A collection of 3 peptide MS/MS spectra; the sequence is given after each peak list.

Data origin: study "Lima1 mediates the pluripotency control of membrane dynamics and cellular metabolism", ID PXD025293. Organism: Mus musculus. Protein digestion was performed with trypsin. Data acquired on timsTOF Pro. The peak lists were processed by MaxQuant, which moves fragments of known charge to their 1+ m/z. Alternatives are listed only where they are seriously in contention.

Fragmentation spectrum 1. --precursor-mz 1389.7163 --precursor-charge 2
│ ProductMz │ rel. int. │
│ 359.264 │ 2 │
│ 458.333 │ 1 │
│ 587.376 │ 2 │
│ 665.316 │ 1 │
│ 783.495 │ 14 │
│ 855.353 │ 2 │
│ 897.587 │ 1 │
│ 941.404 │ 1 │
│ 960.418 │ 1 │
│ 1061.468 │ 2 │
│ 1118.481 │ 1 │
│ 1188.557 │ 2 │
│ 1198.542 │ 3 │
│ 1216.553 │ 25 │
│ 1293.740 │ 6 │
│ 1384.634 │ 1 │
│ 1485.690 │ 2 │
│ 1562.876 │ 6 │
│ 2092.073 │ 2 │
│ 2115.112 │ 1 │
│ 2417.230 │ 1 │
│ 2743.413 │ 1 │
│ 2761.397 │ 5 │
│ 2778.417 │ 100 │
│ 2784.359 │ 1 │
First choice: TFITSDFM[+15.9949]TGVPATPGNEIPVEVVLK, fairly high
Molecular formula: C126H200N28O40S
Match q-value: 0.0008
Peak labels: 2778.417: precursor, 1216.553: b(11), 783.495: y(7), 1562.876: y(15), 1293.740: y(12), 1198.542: b(11)-18, 587.376: y(5), 1485.690: b(14), 359.264: y(3), 1188.557: a(11), 2417.230: y(23), 1384.634: b(13), 665.316: b(6), 941.404: b(8)-18, 458.333: y(4)

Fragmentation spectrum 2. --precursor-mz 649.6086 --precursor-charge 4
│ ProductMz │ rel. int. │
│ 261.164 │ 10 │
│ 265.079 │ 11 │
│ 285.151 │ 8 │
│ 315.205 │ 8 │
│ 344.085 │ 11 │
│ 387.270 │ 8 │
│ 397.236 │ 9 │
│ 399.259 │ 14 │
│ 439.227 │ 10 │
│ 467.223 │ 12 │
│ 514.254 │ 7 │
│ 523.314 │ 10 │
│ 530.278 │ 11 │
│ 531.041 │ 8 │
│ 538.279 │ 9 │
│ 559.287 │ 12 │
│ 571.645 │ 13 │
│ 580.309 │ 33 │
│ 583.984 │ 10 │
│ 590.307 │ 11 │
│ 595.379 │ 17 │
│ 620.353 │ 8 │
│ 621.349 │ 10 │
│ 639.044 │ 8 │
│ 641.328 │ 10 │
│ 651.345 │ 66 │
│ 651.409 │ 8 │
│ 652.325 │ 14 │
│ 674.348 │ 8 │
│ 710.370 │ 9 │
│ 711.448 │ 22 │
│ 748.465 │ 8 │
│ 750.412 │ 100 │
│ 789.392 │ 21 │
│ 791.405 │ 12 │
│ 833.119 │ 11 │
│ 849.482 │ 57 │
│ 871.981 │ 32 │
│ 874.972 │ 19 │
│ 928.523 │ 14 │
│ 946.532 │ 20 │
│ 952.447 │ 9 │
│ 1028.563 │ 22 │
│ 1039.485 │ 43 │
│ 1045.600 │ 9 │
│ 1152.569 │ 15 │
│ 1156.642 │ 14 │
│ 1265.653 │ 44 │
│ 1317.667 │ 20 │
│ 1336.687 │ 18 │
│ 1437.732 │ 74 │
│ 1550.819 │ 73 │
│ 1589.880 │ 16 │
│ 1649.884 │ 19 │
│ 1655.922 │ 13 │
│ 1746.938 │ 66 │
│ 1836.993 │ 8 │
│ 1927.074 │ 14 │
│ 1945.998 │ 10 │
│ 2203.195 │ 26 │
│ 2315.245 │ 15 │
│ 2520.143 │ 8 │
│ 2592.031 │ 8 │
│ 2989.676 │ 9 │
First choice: TDLHLAVVPVLTALISYHNYLDK, high
Molecular formula: C121H191N29O34
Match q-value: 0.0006
Peak labels: 750.412: b(7), 1437.732: y(12), 1550.819: y(13), 651.345: b(6), 1746.938: y(15), 849.482: b(8), 1265.653: y(10), 1039.485: y(8), 580.309: b(5), 2203.195: b(20)-18, 789.392: y(6), 946.532: b(9), 1649.884: y(14), 1336.687: y(11), 595.379: internal PVLTAL, 1152.569: y(9), 1927.074: y(17)-18, 652.325: y(5), 928.523: b(9)-18, 399.259: internal LTAL, 467.223: b(4), 439.227: a(4), 1045.600: b(10), 952.447: y(7), 710.370: y(12)-18^2+

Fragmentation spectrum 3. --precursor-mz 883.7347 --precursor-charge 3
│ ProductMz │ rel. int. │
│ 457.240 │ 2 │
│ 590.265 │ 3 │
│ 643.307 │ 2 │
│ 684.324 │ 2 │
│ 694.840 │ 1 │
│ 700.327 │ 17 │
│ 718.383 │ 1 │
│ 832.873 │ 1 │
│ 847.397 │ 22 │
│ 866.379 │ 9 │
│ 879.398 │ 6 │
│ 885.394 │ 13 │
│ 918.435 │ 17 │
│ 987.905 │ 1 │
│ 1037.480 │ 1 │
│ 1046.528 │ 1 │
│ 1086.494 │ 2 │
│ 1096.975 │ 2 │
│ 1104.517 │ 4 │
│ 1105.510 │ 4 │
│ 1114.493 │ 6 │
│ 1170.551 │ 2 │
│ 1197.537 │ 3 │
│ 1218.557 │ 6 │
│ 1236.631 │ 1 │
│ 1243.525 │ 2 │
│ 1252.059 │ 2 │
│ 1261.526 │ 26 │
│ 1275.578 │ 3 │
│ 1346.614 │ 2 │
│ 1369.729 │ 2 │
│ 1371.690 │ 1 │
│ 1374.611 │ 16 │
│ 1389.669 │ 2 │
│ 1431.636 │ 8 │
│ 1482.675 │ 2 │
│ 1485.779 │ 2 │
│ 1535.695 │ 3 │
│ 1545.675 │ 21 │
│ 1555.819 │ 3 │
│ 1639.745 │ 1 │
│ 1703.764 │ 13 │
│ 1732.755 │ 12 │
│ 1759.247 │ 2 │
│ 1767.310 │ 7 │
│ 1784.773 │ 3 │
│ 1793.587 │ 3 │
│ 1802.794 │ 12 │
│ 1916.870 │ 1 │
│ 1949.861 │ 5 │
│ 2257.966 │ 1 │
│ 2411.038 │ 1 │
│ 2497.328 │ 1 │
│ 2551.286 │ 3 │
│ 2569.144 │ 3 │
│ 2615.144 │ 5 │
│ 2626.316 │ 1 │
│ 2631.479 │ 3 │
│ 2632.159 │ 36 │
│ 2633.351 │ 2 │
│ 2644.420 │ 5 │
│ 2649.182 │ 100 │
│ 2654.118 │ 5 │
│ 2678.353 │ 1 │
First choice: DLSHHTFFEM[+15.9949]LGNWAFGGEYFK, high
Molecular formula: C125H165N29O34S
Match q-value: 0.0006
Peak labels: 2649.182: precursor, 1261.526: b(10), 847.397: y(7), 1545.675: b(13), 700.327: y(6), 918.435: y(8), 1374.611: b(11), 1802.794: b(15), 866.379: b(14)^2+, 1431.636: b(12), 1114.493: b(9), 1218.557: y(10), 1949.861: b(16), 1104.517: y(9), 1535.695: y(13), 1784.773: b(15)-18, 1275.578: y(11), 1197.537: b(10)-64, 590.265: b(5), 643.307: y(5), 1096.975: b(19)^2+, 1243.525: b(10)-18, 457.240: y(3), 1346.614: a(11), 1086.494: y(9)-18, 694.840: y(12)^2+, 832.873: y(14)^2+